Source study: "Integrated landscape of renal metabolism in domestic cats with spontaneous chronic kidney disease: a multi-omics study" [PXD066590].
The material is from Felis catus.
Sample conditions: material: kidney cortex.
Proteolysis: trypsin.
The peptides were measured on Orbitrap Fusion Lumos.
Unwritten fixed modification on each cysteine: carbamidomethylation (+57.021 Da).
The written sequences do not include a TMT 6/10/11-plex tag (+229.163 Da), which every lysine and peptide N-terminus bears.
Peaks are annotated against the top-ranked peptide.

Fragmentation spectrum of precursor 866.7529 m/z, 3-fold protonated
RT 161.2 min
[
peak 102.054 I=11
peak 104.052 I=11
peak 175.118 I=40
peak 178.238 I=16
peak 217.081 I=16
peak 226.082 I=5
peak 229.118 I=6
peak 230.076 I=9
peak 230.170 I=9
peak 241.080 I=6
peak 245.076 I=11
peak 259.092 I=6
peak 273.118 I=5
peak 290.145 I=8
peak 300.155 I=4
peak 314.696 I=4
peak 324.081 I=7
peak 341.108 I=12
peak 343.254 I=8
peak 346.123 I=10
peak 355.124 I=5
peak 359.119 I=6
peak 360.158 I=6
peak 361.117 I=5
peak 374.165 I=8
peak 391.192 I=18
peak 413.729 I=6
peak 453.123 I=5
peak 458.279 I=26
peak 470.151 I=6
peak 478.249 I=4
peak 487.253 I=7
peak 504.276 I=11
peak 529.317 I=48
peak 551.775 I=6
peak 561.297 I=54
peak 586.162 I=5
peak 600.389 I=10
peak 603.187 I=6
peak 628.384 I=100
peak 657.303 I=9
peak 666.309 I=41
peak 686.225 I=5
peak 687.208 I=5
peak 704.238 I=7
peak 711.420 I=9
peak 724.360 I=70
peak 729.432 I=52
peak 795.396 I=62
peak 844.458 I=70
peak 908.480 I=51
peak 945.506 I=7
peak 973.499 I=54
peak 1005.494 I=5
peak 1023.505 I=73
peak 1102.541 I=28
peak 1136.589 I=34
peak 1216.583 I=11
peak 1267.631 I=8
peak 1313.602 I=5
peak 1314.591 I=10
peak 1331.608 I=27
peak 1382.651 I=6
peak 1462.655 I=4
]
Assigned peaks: 175.12: y1+ +R; 290.15: y2+ +D; 391.19: y3+ +T; 504.28: y4+ +L; 561.30: y5+ +G; 724.36: y6+ +Y; 795.40: y7+ +A; 908.48: y8+ +L; 1023.51: y9+ +D; 1136.59: y10+ +L; 1267.63: y11+ +M; 1382.65: y12+ +D; 343.25: b1+ +L; 458.28: b2+ +D; 529.32: b3+ +A; 628.38: b4+ +V; 729.43: b5+ +T; 844.46: b6+ +D; 973.50: b7+ +E; 1102.54: b8+ +E; 1216.58: b9+ +N; 1331.61: b10+ +D; 1462.66: b11+ +M; 273.12: y2-NH3+; 374.17: y3-NH3+; 487.25: y4-NH3+; 1005.49: y9-H2O+; 711.42: b5-H2O+; 1313.60: b10-H2O+; 1314.59: b10-NH3+; 600.39: a4+; 945.51: a7+; 217.08: internal TD; 229.12: internal LD; 230.08: internal ND; 241.08: internal EE-H2O; 245.08: internal DE; 259.09: internal EE; 300.16: internal DLA; 341.11: internal END-H2O; 346.12: internal TDE; 359.12: internal END; 360.16: internal DML; 361.12: internal NDM; 102.05: E immonium; 104.05: M immonium; 230.17: whole tag
First choice: LDAVTDEENDMLDLAYGLTDR
Reliability: confident
Modifications: only the fixed ones; Formula: C107[13C]4H177N26[15N]O42S; Monoisotopic mass: 2597.2370 Da; Precursor mass error: -0.0 ppm; Intensity explained: 88%; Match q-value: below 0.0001; Species: Felis catus; Neutral mass: 2597.237 Da; Residues whose order the peaks leave open: none